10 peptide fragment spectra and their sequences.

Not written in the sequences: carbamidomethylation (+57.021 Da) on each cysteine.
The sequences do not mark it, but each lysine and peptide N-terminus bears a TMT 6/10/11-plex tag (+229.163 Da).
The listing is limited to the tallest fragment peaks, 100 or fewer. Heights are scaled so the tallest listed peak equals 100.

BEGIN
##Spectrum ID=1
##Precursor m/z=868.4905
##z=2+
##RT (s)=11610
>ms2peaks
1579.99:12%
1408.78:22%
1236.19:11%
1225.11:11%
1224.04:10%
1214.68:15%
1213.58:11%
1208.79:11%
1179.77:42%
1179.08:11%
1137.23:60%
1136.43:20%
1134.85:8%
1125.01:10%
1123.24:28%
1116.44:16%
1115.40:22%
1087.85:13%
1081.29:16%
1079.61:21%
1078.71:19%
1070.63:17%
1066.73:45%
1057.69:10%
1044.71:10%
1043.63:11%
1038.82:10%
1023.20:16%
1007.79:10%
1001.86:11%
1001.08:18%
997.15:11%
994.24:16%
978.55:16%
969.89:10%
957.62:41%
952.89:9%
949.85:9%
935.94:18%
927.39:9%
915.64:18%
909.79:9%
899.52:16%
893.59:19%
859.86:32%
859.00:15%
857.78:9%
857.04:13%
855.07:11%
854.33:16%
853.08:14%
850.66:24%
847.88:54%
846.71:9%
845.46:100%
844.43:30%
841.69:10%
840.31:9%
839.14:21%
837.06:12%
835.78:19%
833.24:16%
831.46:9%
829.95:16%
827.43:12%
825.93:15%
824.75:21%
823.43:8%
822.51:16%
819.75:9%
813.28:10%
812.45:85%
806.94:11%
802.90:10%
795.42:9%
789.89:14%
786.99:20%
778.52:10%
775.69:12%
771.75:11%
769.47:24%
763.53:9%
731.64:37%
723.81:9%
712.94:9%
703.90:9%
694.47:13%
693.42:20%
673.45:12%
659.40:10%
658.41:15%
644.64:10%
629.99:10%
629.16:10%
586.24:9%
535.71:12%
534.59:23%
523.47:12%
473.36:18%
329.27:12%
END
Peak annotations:
y2	523.47
y4	693.42
y7	1078.71
b1	329.27
b4	658.41
b5	844.43
b6	915.64
b7	1043.63
b9	1213.58
precursor-H2O++	859.86
Candidate: VAEEWAQGIFK (90%)
PTMs: only the fixed ones | Molecular formula: C76[13C]8H128N16[15N]2O21 | Monoisotopic mass: 1734.9711 Da | Mass error: -2.7 ppm | Matched intensity: 10% | Protein: Argininosuccinate lyase (Asl, P20673)

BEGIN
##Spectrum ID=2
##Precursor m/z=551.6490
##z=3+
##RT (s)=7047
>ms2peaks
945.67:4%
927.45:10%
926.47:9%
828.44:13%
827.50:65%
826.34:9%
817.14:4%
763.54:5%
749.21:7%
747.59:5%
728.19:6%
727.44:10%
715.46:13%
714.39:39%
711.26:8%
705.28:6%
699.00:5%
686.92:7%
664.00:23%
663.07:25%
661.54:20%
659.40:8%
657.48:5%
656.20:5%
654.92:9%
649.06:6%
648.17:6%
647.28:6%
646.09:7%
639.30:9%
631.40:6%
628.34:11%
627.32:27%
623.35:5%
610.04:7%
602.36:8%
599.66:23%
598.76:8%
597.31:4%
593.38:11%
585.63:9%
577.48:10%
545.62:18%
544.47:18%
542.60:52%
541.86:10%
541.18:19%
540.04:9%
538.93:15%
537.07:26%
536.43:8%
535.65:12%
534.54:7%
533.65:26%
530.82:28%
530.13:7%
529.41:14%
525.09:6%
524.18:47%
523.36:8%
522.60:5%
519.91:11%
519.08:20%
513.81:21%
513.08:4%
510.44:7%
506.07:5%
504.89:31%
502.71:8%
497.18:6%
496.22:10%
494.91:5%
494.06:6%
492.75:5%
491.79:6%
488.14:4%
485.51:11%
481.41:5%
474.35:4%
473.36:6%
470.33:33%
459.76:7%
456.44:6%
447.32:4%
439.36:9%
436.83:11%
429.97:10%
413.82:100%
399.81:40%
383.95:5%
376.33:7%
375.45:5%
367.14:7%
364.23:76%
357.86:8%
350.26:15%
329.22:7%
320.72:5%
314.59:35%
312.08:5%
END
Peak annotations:
y5	627.32
y6	714.39
y6++	357.86
y7	827.50
y8	926.47
b1	367.14
b2	481.41
b4	727.44
b4++	364.23
b5	826.34
b5++	413.82
b6++	470.33
b3++ or y5++	314.59
b7++ or y9++	513.81
y6 13C	715.46
y7 13C	828.44
Candidate: HNM[+15.9949]VVISPILER (99%)
PTMs: oxidation on M3 | Molecular formula: C70[13C]4H126N19[15N]O20S | Monoisotopic mass: 1651.9283 Da | Mass error: -1.9 ppm | Matched intensity: 34% | Protein: Beta-ureidopropionase (Upb1, Q03248)

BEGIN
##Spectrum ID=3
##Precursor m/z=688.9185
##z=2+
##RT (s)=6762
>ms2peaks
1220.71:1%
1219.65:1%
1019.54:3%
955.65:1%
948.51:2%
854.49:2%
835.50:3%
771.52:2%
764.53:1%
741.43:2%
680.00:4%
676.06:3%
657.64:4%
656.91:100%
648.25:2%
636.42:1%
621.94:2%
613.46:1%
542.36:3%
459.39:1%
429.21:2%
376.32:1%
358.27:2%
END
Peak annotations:
y1	376.32
y3	636.42
y5	835.50
y7	1019.54
b3	542.36
b5	741.43
b6	854.49
precursor-H2O++	680.00
Candidate: QAIAQLM[+15.9949]K (90%)
PTMs: oxidation on M7 | Molecular formula: C55[13C]8H111N13[15N]2O16S | Monoisotopic mass: 1375.8263 Da | Mass error: -2.8 ppm | Matched intensity: 13% | Protein: Bile acid-CoA:amino acid N-acyltransferase (Baat, Q63276)

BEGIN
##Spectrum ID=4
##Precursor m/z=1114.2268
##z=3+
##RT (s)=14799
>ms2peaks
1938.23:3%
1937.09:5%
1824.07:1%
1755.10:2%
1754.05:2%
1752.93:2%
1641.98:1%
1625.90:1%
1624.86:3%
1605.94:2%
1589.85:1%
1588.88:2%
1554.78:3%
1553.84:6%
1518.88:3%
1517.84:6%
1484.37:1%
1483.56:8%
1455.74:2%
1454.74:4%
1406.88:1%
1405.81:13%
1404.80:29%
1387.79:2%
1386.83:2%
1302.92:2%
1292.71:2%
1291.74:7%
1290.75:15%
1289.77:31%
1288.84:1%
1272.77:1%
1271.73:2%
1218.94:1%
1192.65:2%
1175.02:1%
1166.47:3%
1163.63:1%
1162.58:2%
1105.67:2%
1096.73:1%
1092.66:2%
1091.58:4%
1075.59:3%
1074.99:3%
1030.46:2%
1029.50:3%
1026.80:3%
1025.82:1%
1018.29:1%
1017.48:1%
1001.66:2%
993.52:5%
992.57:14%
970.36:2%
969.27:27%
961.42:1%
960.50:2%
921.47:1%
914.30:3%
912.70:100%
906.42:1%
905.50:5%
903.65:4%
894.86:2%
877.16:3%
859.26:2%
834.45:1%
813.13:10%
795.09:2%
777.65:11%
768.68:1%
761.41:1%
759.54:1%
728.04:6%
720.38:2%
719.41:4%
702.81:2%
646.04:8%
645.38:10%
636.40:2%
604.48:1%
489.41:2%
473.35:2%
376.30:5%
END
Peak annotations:
y1	376.30
y4	719.41
y5	905.50
y6	992.57
y8	1192.65
y9	1289.77
y9++	645.38
y10	1404.80
y11	1517.84
y12	1588.88
b9	1091.58
b10	1162.58
b12	1454.74
b13	1553.84
b13++	777.65
b14	1624.86
b14++	813.13
b15	1752.93
b15++	877.16
b16++	912.70
b17	1937.09
b17++	969.27
b18++	1026.80
b19++	1074.99
b26++	1483.56
y5 13C	906.42
y6 13C	993.52
b9 13C	1092.66
b10 13C	1163.63
y9 13C	1290.75
y10 13C	1405.81
b12 13C	1455.74
b13 13C	1554.78
y12 13C	1589.85
b14 13C	1625.90
b15 13C	1754.05
b17 13C	1938.23
Candidate: GNFGDNSGLAEYVAQAIDPSLSWDDIK (99%)
PTMs: only the fixed ones | Molecular formula: C143[13C]8H228N34[15N]2O49 | Monoisotopic mass: 3339.6665 Da | Mass error: -2.4 ppm | Matched intensity: 78% | Protein: 2-Hydroxyacid oxidase 1 (Hao1, B0BNF9)

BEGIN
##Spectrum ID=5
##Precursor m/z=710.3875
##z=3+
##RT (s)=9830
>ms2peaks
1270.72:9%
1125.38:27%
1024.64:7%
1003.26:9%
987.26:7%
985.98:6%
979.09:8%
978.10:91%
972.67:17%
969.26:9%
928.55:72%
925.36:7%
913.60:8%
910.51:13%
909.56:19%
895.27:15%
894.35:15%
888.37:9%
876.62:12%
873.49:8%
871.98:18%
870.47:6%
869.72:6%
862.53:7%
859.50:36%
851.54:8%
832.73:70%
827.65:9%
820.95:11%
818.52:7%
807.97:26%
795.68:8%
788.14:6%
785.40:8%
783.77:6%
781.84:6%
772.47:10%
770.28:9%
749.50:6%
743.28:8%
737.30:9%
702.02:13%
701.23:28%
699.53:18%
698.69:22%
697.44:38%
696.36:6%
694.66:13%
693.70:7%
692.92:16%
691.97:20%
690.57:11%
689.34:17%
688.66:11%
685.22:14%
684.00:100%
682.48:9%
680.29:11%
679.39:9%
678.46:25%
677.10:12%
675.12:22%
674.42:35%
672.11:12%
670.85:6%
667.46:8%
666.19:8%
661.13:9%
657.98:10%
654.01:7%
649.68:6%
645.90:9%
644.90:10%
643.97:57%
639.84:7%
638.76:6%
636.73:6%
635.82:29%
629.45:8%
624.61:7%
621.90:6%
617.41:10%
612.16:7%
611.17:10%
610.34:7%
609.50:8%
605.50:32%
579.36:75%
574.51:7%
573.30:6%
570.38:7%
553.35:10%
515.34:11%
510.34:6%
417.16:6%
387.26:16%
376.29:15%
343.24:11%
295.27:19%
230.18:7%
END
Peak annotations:
y3	387.26
y4	515.34
y6	772.47
y7	859.50
y8	972.67
b9	873.49
b12++	579.36
b13	1270.72
b13++	635.82
b16++	807.97
b17++	871.98
b18++	928.55
b19++	978.10
b12-H2O++	570.38
b19-H2O++	969.26
Candidate: GSGGSAGGLGNLISQEQLVR (90%)
PTMs: only the fixed ones | Molecular formula: C86[13C]4H154N27[15N]O31 | Monoisotopic mass: 2128.1439 Da | Mass error: -1.5 ppm | Matched intensity: 27% | Protein: Glycerol-3-phosphate acyltransferase 1, mitochondrial (Gpam, P97564)

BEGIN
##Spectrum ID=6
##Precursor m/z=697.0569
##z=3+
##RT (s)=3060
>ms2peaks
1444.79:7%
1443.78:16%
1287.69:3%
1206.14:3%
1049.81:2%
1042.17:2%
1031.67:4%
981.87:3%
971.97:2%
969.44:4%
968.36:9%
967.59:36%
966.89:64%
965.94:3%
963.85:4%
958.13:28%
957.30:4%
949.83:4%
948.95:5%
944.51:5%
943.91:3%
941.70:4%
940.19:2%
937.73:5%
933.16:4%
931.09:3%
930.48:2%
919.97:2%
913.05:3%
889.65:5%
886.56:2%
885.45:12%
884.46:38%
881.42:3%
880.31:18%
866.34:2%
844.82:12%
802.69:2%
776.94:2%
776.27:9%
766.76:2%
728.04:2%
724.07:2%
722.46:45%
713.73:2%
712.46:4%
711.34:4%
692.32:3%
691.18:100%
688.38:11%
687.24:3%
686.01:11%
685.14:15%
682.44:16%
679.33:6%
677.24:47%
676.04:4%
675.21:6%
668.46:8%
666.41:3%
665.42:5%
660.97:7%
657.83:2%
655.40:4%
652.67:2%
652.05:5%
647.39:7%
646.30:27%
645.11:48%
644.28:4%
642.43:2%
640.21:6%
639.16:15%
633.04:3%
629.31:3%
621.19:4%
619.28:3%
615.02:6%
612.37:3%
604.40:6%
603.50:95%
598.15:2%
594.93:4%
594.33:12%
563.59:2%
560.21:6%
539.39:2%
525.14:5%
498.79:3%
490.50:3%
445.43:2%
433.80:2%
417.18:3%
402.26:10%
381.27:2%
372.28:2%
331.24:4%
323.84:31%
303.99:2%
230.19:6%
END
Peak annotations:
y4++	323.84
y7++	603.50
y8++	660.97
y9++	711.34
y10++	776.27
y11++	844.82
y12++	880.31
b1	331.24
b2	402.26
b3	539.39
b4	668.46
b6	884.46
b9	1443.78
b9++	722.46
b12++	958.13
b12+++	639.16
y7-H2O++	594.33
precursor-H2O+++	691.18
b6 13C	885.45
b9 13C	1444.79
Candidate: TAHETDKSDGGKR (99%)
PTMs: only the fixed ones | Molecular formula: C79[13C]12H152N23[15N]3O29 | Monoisotopic mass: 2088.1532 Da | Mass error: -2.1 ppm | Matched intensity: 48%

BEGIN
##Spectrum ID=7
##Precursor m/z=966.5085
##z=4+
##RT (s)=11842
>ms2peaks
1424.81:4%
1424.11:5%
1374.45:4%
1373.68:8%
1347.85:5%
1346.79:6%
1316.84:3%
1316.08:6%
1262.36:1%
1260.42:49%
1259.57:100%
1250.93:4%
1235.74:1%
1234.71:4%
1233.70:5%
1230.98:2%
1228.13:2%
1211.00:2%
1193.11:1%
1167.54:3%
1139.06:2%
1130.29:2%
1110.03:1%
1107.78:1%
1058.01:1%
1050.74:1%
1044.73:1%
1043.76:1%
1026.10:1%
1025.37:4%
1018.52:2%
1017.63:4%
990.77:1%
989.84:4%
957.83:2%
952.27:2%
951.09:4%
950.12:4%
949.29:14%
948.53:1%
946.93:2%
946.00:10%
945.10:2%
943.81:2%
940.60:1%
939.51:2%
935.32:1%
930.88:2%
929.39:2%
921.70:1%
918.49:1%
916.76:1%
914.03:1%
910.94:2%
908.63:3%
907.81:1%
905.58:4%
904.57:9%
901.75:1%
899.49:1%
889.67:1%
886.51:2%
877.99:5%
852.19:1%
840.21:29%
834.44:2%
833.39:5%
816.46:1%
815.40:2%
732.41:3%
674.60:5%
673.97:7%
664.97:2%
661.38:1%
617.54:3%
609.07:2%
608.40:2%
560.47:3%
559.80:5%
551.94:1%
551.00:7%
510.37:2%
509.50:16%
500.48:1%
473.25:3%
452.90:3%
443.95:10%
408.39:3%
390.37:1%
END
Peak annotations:
y17++	1025.37
y21++	1211.00
y22++	1259.57
y22+++	840.21
y25++	1424.11
b3	473.25
b4	560.47
b6	732.41
b7	833.39
b8	904.57
b9	1017.63
b9++	509.50
b11	1233.70
b12	1346.79
b7 13C	834.44
b8 13C	905.58
b9 13C	1018.52
b11 13C	1234.71
b12 13C	1347.85
Candidate: SGVSTATAITDIPSGNLAGSGEAGKLEEVM[+15.9949]QELR (90%)
PTMs: oxidation on M30 | Molecular formula: C157[13C]8H278N42[15N]2O59S | Monoisotopic mass: 3862.0036 Da | Mass error: +0.3 ppm | Matched intensity: 48% | Protein: Coronin (Coro1b, G3V940)

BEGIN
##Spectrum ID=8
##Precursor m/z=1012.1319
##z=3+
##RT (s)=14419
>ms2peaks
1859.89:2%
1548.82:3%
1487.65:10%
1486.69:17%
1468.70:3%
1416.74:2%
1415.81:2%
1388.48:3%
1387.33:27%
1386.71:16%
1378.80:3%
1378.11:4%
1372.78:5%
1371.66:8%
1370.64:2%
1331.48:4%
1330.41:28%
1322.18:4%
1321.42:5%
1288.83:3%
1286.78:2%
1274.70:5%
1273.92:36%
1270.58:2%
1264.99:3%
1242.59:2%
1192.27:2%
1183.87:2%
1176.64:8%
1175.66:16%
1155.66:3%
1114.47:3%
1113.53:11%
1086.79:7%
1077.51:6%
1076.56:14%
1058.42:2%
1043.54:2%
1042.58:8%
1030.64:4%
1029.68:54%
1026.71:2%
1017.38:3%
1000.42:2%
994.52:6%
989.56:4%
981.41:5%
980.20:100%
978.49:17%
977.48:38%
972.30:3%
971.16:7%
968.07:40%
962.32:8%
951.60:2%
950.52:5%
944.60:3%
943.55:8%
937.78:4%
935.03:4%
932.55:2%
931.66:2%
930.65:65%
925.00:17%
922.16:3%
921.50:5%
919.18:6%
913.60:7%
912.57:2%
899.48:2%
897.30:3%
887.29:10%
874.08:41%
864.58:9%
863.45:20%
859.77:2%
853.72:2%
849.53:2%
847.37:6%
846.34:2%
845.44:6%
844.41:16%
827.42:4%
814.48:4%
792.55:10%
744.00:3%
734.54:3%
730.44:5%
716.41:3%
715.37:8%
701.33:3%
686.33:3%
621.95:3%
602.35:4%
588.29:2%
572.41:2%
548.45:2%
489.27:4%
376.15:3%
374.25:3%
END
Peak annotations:
y3	376.15
y4	489.27
y8	977.48
y9	1076.56
y10	1175.66
y11	1288.83
y13	1548.82
b2	374.25
b8	950.52
b9	1113.53
b10	1242.59
b11	1371.66
b12	1486.69
b13++	792.55
b14++	874.08
b15	1859.89
b15++	930.65
b16++	980.20
b17++	1029.68
b21++	1273.92
b22++	1330.41
b23++	1386.71
b4-H2O	572.41
y7 or b7	863.45
b8 13C	951.60
y8 13C	978.49
y9 13C	1077.51
b9 13C	1114.47
y10 13C	1176.64
b11 13C	1372.78
b12 13C	1487.65
Candidate: GSSEGSESYEEDPYLVVNPNYLLED (90%)
PTMs: only the fixed ones | Molecular formula: C130[13C]4H197N28[15N]O51 | Monoisotopic mass: 3033.3818 Da | Mass error: -2.6 ppm | Matched intensity: 61%

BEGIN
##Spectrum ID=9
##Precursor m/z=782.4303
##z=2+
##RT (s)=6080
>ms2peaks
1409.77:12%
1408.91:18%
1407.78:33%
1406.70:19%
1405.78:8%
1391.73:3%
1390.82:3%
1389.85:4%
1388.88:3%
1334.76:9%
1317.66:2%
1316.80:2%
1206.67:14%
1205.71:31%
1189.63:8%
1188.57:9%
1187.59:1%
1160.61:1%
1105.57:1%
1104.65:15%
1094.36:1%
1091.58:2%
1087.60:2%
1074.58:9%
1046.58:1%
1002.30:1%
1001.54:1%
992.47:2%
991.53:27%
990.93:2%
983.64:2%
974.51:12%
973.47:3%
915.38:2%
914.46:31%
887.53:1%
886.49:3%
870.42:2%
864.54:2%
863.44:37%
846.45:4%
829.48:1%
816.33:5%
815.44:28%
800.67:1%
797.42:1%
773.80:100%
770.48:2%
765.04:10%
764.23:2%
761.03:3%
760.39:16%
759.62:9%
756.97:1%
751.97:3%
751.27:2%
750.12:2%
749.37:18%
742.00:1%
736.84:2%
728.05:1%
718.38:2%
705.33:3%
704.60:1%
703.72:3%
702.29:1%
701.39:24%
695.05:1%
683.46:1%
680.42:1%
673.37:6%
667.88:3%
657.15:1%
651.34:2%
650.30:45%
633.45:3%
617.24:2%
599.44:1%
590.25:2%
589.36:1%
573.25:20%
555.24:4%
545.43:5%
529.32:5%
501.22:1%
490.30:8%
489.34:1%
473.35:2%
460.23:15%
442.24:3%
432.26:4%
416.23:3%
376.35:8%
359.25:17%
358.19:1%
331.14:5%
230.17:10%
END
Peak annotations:
y1	376.35
y2	490.30
y3	650.30
y4	749.37
y5	863.44
y6	991.53
y7	1104.65
y8	1205.71
b1	359.25
b2	460.23
b3	573.25
b4	701.39
b5	815.44
b6	914.46
b7	1074.58
b8	1188.57
y2-NH3	473.35
y3-NH3	633.45
y5-NH3	846.45
y6-H2O	973.47
y6-NH3	974.51
b2-H2O	442.24
b3-H2O	555.24
a1	331.14
a3	545.43
a4	673.37
a6	886.49
precursor-H2O++	773.80
y3 13C	651.34
b4 13C	702.29
b5 13C	816.33
y5 13C	864.54
b6 13C	915.38
y6 13C	992.47
y7 13C	1105.57
b8 13C	1189.63
y8 13C	1206.67
Candidate: ETLQNVCNK (99%)
PTMs: only the fixed ones | Molecular formula: C60[13C]8H116N16[15N]2O21S | Monoisotopic mass: 1562.8492 Da | Mass error: -2.0 ppm | Matched intensity: 69%

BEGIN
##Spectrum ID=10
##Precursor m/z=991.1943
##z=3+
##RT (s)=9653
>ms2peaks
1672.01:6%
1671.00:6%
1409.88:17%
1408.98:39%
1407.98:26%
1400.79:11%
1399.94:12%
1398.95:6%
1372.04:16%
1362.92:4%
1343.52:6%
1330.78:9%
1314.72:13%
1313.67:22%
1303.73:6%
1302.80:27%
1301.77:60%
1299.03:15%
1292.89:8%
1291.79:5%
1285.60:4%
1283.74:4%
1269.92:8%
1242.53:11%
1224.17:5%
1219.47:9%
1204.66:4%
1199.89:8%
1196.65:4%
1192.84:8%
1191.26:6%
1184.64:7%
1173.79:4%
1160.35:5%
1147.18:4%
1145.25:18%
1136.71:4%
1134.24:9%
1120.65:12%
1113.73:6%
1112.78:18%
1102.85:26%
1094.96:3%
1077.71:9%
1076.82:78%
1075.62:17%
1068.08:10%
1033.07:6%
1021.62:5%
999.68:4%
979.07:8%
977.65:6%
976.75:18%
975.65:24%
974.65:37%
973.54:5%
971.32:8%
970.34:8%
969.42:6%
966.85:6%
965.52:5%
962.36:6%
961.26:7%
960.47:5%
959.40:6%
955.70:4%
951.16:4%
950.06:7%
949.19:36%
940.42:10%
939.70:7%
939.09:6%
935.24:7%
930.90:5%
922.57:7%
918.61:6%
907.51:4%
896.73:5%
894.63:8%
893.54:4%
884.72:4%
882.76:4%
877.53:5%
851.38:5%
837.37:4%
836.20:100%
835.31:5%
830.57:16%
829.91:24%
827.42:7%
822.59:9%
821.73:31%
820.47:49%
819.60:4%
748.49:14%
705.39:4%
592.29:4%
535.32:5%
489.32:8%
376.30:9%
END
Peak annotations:
y1	376.30
y2	489.32
y4	748.49
y5	877.53
y6	974.65
y7	1075.62
y8	1204.66
y9	1301.77
y10++	829.91
y11++	894.63
y13++	1033.07
y14++	1076.82
y15++	1134.24
y17++	1219.47
y18++	1269.92
b3	535.32
b4	592.29
b5	705.39
b6	820.47
b7	907.51
b8	1021.62
b9	1184.64
b10	1313.67
b11	1671.00
b11++	836.20
b12++	884.72
b13++	949.19
b14++	999.68
b16++	1112.78
b17++	1192.84
b18++	1242.53
b19++	1299.03
y9-H2O	1283.74
y6 13C	975.65
y9 13C	1302.80
b10 13C	1314.72
b11 13C	1672.01
Candidate: GFTGIDSNYEKPETPECVLK (99%)
PTMs: only the fixed ones | Molecular formula: C124[13C]12H214N27[15N]3O41S | Monoisotopic mass: 2970.5617 Da | Mass error: -0.2 ppm | Matched intensity: 55% | Protein: 3'-phosphoadenosine 5'-phosphosulfate synthase 2 (Papss2, F7FL77)

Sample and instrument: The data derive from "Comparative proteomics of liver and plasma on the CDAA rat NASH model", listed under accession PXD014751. Derived from Rattus norvegicus. Recorded for this sample: strain: Han Wistar (RjHan:WI); time: 12 weeks on diet; diet: CDAA and CSAA animals mixed in one TMT plex. The peptides result from digestion with trypsin. Instrument and fragmentation method: Orbitrap Fusion Lumos, CID. Fragment masses are of low resolution, good to about 0.5 m/z.